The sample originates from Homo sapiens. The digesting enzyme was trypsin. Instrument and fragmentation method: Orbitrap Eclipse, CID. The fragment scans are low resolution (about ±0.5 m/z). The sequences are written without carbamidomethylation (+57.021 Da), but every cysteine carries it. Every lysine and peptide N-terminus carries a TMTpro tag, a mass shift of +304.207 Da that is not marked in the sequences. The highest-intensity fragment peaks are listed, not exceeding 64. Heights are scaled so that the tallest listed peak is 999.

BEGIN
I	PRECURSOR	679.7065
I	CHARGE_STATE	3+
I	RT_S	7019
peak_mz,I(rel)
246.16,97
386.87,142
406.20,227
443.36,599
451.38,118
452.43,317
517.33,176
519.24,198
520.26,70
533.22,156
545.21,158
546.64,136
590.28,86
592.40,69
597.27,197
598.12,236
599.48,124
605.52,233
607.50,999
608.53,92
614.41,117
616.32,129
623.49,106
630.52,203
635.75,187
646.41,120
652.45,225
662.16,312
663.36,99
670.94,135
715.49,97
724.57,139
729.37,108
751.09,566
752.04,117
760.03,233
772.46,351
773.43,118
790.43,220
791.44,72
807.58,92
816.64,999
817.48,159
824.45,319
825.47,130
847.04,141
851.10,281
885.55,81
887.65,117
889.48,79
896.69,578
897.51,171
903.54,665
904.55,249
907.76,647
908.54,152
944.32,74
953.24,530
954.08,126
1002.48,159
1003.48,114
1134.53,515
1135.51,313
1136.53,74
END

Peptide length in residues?
A total of 16 residues.

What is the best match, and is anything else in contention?
  EVLGSLPNVFSALCLN, probability 99%

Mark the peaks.
y2 246.16 | y3 406.20 | b6++ 452.43 | y4 519.24 | y4 isotope 520.26 | b2 533.22 | y5 590.28 | b9++ 607.50 | b3 646.41 | b11-H2O++ 715.49 | b11++ 724.57 | b12-H2O++ 751.09 | b12++ 760.03 | b5-H2O 772.46 | b5-H2O isotope 773.43 | b5 790.43 | b5 isotope 791.44 | b13-H2O++ 807.58 | b13++ 816.64 | y7 824.45 | y7 isotope 825.47 | b6-H2O 885.55 | b14-H2O++ 887.65 | b14++ 896.69 | b6 903.54 | b6 isotope 904.55 | b15++ 953.24 | y10 1134.53 | y10 isotope 1135.51

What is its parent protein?
E3 ubiquitin-protein ligase HUWE1 (HUWE1, Q7Z6Z7), residues 599 to 614.

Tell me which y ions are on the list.
y2, y3, y4, y5, y7 and y10.

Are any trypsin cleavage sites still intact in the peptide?
Count: 0.